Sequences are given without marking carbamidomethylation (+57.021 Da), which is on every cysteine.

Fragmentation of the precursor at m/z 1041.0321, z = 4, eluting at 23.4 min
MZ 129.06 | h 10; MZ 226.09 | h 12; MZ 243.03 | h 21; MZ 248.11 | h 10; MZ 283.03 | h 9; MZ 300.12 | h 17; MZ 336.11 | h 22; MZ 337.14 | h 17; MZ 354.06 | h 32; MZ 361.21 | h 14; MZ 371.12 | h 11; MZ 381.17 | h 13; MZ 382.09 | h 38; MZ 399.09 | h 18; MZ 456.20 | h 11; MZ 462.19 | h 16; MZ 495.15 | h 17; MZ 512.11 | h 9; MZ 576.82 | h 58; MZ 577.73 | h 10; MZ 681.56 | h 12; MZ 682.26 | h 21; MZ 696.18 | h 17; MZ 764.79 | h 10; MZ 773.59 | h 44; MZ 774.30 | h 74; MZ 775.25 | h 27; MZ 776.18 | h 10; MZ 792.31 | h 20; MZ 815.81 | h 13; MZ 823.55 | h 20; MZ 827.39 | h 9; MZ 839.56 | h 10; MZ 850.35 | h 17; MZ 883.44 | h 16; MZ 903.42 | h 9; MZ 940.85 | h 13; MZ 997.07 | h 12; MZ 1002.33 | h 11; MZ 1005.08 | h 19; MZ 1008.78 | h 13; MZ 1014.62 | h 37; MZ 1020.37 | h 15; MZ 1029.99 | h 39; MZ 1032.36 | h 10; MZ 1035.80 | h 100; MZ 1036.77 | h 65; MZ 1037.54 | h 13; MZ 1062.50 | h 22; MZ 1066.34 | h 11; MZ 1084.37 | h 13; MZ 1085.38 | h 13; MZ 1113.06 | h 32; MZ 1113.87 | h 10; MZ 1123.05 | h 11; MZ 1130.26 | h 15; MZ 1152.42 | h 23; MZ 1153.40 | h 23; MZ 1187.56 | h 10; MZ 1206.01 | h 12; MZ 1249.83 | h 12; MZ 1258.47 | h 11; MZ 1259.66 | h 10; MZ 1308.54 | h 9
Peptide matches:
1) LPSLQRPQDLTALEESHSQNEAAVPSPLPSGHPASGSSLR: highly likely
Modified residues: none
Elemental formula: C177H286N54O62
Precursor mass error: +2.6 ppm
Bond coverage: 10 of 39
From protein: Ada2a-containing complex component 3, isoform D (Atac3, M9NFF9)
Residues: 434-473
Species: Drosophila melanogaster
Observed mass: 4160.099 Da
Interpreted peaks: 456.20 -> y9^2 | 462.19 -> y4 | 576.82 -> y12^2 | 774.30 -> y8 | 775.25 -> y8 M+1 | 792.31 -> b7 | 815.81 -> b22^3 | 823.55 -> y17^2 | 839.56 -> b23^3 | 903.42 -> b8-NH3 | 1084.37 -> b31^3 | 1123.05 -> b20^2 | 1152.42 -> y12 | 1187.56 -> b21^2 | 1258.47 -> b23^2 | 1308.54 -> b24^2

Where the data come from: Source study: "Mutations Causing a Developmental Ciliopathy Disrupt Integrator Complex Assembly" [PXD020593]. Species listed for the study: Drosophila melanogaster and Homo sapiens. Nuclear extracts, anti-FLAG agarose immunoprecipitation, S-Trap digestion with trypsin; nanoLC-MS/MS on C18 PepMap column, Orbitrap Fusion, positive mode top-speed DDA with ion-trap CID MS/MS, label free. Sample details: strain: S2. Enzyme used for proteolysis: trypsin. Acquisition instrument: Orbitrap Fusion. Fragment tolerance: 0.5 m/z.